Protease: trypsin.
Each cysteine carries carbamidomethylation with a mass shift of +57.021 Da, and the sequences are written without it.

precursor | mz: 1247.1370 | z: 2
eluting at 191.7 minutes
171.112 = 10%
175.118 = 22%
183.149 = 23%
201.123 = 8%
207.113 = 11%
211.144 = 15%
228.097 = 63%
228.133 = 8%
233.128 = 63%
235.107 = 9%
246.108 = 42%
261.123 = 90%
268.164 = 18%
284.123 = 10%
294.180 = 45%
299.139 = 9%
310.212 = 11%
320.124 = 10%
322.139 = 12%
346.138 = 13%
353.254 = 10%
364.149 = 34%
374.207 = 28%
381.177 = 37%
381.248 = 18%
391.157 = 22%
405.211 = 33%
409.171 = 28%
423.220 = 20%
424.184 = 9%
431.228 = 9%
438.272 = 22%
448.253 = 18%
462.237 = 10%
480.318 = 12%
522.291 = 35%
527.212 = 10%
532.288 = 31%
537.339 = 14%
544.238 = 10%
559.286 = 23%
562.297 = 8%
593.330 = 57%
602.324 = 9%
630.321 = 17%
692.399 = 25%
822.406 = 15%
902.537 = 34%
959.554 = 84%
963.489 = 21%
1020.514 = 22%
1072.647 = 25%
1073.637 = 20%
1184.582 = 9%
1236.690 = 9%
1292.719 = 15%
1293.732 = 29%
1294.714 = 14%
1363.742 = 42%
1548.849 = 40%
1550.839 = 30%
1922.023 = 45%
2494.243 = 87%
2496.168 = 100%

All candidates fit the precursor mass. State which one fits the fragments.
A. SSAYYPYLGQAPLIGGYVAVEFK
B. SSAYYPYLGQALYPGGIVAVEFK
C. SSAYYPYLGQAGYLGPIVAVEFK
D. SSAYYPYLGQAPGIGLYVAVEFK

It's C: SSAYYPYLGQAGYLGPIVAVEFK.

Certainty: 0.99
Peak labels: {"b3-H2O": 228.097, "b3": 246.108, "internal LGP": 268.164, "y2": 294.180, "internal PIV": 310.212, "internal SAY": 322.139, "internal PYL": 374.207, "a4": 381.177, "internal LGPI": 381.248, "b4-H2O": 391.157, "y3-H2O": 405.211, "b4": 409.171, "y3": 423.220, "internal YYP": 424.184, "internal PYLG": 431.228, "internal YLGQ": 462.237, "internal PIVAV": 480.318, "y4": 522.291, "internal PYLGQ": 559.286, "y5": 593.330, "internal PYLGQA": 630.321, "y6": 692.399, "y8": 902.537, "y9": 959.554, "y10": 1072.647, "y12": 1292.719, "y13": 1363.742, "y15": 1548.849, "y18": 1922.023}